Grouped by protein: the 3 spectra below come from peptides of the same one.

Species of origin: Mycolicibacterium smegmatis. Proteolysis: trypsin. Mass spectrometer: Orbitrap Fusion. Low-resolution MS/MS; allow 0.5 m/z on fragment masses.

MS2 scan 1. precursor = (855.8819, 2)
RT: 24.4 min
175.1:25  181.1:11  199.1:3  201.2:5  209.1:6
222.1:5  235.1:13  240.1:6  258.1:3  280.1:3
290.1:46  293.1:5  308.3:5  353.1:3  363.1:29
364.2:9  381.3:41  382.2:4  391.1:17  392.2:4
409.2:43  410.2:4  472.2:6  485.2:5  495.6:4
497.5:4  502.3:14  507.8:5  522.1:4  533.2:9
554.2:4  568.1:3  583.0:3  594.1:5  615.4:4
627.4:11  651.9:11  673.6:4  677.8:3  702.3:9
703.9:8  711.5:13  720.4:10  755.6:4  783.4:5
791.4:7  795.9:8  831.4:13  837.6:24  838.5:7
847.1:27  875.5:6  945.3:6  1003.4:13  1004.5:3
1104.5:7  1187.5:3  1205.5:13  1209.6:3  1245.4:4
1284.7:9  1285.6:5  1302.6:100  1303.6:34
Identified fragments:
y1+: 175.1
b2+: 201.2
y2+: 290.1
a4+: 381.3
b4-H2O+: 391.1
b4+: 409.2
b4+ M+1: 410.2
y4-NH3+: 485.2
y4+: 502.3
y5+: 615.4
y12++: 651.9
y6+: 702.3
b14++ or y13-H2O++: 711.5
y13++: 720.4
y15++: 791.4
y7+: 831.4
precursor-H2O++: 847.1
y9+: 1003.4
y9+ M+1: 1004.5
y10+: 1104.5
y11-H2O+: 1187.5
y11+: 1205.5
b12+: 1209.6
y12+: 1302.6
y12+ M+1: 1303.6
Best match: EAAHPTTGDESLPDDR, 0.99

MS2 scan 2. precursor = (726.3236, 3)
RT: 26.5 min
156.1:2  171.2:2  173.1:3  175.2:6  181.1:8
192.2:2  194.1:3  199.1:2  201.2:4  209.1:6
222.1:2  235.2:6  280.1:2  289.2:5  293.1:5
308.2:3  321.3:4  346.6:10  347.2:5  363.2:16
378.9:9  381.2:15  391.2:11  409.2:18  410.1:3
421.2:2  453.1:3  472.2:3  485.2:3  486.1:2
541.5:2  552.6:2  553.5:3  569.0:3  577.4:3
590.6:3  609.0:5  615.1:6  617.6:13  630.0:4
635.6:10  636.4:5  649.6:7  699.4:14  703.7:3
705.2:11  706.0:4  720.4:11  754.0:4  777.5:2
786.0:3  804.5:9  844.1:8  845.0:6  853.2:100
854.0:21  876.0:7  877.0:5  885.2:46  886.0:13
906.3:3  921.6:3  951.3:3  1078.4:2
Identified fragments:
a2+: 173.1
y1+: 175.2
b2+: 201.2
y5++: 378.9
a4+: 381.2
b4-H2O+: 391.2
b4+: 409.2
b4+ M+1: 410.1
y3+: 485.2
precursor-H2O+++: 720.4
y13++: 786.0
y15++: 885.2
b11-H2O+: 1078.4
Best match: EAAHPTTGDESLPDDRYM(+15.99)R, 0.99

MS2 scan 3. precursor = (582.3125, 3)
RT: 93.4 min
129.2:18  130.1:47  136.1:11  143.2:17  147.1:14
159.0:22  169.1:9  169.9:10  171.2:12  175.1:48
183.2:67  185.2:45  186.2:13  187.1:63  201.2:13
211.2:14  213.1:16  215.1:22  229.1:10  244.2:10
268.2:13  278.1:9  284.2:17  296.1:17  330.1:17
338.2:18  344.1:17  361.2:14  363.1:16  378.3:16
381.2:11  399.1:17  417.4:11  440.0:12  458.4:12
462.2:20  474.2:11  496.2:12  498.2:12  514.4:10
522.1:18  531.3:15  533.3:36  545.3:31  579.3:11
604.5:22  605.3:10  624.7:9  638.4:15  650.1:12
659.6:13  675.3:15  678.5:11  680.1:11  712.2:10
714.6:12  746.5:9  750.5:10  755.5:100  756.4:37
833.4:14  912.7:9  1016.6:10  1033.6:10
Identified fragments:
immonium W: 159.0
y1+: 175.1
a2+: 187.1
b2+: 215.1
b3+: 330.1
y7++: 338.2
y3+: 363.1
y9++: 417.4
y4+: 462.2
y10++: 474.2
y5+: 533.3
y6+: 604.5
y6+ M+1: 605.3
y7+: 675.3
y9+: 833.4
y11-NH3+: 1016.6
y11+: 1033.6
Best match: TLDPWVSLGTAAAVTSR, 0.99

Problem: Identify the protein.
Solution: Luciferase-like domain-containing protein (MSMEG_5520, A0R3L9).

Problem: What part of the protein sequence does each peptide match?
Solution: EAAHPTTGDESLPDDR (44-59), EAAHPTTGDESLPDDRYMR (44-62), TLDPWVSLGTAAAVTSR (63-79).

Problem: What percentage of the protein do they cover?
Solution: 36 out of 282 residues (13%).